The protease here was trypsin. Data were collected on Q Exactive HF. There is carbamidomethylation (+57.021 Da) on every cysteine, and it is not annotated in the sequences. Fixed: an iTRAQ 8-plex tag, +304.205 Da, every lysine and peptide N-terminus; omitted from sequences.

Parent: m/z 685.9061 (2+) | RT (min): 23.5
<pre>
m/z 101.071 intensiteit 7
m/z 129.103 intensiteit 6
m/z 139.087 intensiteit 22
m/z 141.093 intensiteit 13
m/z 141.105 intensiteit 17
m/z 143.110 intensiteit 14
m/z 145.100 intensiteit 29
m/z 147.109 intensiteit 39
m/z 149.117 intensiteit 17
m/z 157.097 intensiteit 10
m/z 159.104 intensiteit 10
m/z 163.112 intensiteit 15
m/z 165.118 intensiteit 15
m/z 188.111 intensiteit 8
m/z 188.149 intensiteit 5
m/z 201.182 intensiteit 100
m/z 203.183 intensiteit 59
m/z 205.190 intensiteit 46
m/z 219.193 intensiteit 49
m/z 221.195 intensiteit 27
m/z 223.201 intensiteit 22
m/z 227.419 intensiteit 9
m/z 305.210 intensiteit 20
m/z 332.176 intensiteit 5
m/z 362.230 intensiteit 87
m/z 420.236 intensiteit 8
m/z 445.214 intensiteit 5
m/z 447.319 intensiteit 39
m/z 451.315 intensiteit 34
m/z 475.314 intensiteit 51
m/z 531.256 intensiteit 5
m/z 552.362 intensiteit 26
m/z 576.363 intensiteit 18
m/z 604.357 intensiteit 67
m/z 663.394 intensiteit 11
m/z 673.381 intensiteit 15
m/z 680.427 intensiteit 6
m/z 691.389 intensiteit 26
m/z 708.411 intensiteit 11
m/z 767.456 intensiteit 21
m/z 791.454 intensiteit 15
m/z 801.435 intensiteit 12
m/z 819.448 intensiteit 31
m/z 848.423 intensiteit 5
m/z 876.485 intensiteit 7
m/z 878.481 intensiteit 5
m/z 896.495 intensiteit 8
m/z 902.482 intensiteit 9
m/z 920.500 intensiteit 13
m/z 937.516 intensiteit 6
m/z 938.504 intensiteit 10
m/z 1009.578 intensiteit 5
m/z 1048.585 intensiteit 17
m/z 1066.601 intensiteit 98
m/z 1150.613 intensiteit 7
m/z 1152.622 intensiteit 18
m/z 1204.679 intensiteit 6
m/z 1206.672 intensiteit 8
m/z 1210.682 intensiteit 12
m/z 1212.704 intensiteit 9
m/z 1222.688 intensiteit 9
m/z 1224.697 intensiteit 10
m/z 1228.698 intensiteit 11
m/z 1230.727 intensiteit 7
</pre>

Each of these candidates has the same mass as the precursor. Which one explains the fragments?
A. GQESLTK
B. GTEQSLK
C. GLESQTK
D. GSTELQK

C, namely GLESQTK. Matched b and y fragment ions: 6 for A, 4 for B, 12 for C and 4 for D.

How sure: 99%
Peak annotations:
101.071,immonium Q
305.210,tag ion
362.230,b1
447.319,a2
451.315,y1
475.314,b2
552.362,y2
576.363,a3
604.357,b3
663.394,y3-NH3
673.381,b4-H2O
680.427,y3
691.389,b4
767.456,y4
791.454,a5
801.435,b5-H2O
819.448,b5
878.481,y5-H2O
896.495,y5
902.482,b6-H2O
920.500,b6
1009.578,y6